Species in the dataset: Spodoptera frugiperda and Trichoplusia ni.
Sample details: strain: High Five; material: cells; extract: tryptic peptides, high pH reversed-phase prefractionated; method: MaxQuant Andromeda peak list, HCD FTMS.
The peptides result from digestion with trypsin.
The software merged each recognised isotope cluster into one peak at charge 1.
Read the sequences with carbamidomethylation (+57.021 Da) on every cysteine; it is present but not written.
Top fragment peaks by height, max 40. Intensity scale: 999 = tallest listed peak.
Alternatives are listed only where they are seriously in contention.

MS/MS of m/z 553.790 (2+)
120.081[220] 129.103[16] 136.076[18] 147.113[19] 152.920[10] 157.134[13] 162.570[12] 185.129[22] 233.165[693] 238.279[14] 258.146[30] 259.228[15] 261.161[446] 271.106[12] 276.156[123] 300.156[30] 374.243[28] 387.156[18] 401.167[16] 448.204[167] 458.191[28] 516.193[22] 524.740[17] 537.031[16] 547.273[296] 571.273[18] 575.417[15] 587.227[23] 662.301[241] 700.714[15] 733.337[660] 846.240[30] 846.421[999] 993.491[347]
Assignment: IFIADVGDEK
ID confidence: 99%
Monoisotopic mass: 1105.5655 Da
Bonds covered: 8 of 9
Protein: Saccharopine dehydrogenase-like oxidoreductase (LOC113496382, A0A7E5VSQ4)
Protein's organism: Trichoplusia ni
Precursor neutral mass: 1105.565 Da
Assignments:
| m/z | ion |
|---|---|
| 120.081 | immonium F |
| 129.103 | y1-H2O |
| 147.113 | y1 |
| 157.134 | int. IA-CO |
| 185.129 | int. IA |
| 233.165 | a2 |
| 258.146 | y2-H2O |
| 261.161 | b2 |
| 276.156 | y2 |
| 300.156 | int. IAD |
| 374.243 | b3 |
| 401.167 | int. VGDE |
| 448.204 | y4 |
| 547.273 | y5 |
| 662.301 | y6 |
| 733.337 | y7 |
| 846.421 | y8 |
| 993.491 | y9 |